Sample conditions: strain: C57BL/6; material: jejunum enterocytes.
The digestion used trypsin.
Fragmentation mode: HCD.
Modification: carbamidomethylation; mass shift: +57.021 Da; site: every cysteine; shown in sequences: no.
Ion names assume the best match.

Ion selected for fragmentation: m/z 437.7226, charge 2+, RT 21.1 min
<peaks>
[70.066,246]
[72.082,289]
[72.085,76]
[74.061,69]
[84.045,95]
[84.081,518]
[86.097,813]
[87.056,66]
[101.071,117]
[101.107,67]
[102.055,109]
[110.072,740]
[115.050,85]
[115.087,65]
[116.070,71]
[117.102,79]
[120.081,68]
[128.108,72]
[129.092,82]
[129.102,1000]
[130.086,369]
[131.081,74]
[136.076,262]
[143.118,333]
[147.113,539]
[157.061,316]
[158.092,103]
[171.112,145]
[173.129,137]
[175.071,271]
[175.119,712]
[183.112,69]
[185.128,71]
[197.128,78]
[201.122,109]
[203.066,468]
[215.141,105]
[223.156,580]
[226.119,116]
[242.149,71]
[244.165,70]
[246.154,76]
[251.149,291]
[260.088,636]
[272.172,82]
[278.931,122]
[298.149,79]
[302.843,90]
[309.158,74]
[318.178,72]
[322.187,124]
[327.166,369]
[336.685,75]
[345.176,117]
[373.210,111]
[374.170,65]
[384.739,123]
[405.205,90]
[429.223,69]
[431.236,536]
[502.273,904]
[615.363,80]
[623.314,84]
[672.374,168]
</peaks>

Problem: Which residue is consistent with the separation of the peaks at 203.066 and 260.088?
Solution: With a residue mass of 57.021, glycine (G) matches the gap of 57.022.

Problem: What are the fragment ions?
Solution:
m/z 175.119: y1+
m/z 246.154: y2+
m/z 431.236: y4+
m/z 502.273: y5+
m/z 615.363: y6+
m/z 672.374: y7+
m/z 203.066: b2+
m/z 260.088: b3+
m/z 158.092: y1-NH3+
m/z 175.071: a2+
m/z 242.149: GLA internal
m/z 84.045: Imm-Q-NH3
m/z 86.097: Imm-L/I
m/z 101.071: Imm-Q

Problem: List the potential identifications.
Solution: SDGLAGQAR (0.99)

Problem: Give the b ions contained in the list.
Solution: b2 and b3.

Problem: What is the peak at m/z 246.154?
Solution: For m/z 246.154, the assignment is y2+: the last 2 residues (AR), charge 1+.

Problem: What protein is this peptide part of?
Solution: Phospholipase B1, membrane-associated (Plb1, Q3TTY0), residues 481 to 489.

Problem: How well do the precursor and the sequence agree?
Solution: theoretical_mz=437.7225; error=+0.2 ppm.